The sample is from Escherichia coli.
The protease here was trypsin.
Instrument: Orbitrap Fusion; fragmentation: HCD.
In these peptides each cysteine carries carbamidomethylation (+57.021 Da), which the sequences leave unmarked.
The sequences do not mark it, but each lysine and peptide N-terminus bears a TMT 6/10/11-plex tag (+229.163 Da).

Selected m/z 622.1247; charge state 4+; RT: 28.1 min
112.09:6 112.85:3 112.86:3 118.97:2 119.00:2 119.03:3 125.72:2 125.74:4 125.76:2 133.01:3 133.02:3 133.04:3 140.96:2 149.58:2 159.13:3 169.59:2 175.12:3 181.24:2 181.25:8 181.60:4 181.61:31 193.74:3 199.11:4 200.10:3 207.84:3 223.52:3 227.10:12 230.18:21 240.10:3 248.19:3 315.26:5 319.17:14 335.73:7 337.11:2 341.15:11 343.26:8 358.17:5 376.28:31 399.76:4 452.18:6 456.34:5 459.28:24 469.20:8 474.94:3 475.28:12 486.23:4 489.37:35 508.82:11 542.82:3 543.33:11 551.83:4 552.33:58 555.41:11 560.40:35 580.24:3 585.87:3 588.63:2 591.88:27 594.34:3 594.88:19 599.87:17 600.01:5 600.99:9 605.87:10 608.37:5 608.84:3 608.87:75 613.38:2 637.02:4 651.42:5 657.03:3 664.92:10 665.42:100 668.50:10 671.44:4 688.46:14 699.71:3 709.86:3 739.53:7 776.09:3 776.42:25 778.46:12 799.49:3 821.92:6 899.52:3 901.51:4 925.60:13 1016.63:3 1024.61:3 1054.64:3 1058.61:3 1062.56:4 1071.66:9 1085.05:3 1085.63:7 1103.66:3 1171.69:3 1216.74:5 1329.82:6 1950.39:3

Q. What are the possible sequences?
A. SKQDVSLLPENQQALK
Confidence: confident, 99%

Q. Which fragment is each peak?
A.
ion	m/z
y1	376.28
b4^2+	459.28
y2	489.37
b5^2+	508.82
b6-H2O^2+	543.33
b6^2+	552.33
y3	560.40
b7-H2O^2+	599.87
b7^2+	608.87
b8^2+	665.42
y4-NH3	671.44
y4	688.46
b10^2+	778.46
y5-NH3	799.49
b12^2+	899.52
b5	1016.63
b6	1103.66
b7	1216.74
b8	1329.82

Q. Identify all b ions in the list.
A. b4, b5, b6, b7, b8, b10 and b12.

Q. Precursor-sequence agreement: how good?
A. The error is +7.1 ppm, given a calculated m/z of 622.1203.

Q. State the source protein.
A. Transcriptional regulatory protein BtsR (btsR, P0DUE6), residues 120 to 135.

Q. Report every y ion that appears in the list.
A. y1, y2, y3 and y4.